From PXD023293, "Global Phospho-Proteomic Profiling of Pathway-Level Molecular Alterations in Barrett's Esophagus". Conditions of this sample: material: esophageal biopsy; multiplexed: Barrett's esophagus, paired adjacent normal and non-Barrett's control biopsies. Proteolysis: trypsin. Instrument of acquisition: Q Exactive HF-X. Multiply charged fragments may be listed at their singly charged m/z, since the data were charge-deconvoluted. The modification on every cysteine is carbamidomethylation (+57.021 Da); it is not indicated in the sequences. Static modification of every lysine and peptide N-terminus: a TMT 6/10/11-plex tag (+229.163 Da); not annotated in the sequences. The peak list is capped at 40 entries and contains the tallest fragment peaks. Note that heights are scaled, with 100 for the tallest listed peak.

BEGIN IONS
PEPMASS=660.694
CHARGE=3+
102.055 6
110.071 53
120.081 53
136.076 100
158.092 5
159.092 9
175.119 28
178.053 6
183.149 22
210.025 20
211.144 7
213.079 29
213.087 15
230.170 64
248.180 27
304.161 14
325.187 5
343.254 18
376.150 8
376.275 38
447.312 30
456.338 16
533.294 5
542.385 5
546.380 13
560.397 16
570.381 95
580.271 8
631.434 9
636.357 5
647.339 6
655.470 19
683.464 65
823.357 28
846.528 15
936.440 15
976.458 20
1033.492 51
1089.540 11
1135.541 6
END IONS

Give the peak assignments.
175.119 = y1 +R; 304.161 = y2 +E; 580.271 = y4 +FE; 823.357 = y6 +NE; 936.440 = y7 +L; 1033.492 = y8 +P; 343.254 = b1 +I; 456.338 = b2 +L; 570.381 = b3 +N; 683.464 = b4 +L; 846.528 = b5 +Y; 158.092 = y1-NH3; 542.385 = a3; 655.470 = a4; 183.149 = internal-PL-CO; 211.144 = internal-PL; 325.187 = internal-PLN; 102.055 = E immonium; 120.081 = F immonium; 136.076 = Y immonium; 230.170 = cleaved tag

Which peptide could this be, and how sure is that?
#1 ILNLYTPLNEFEER (near certain)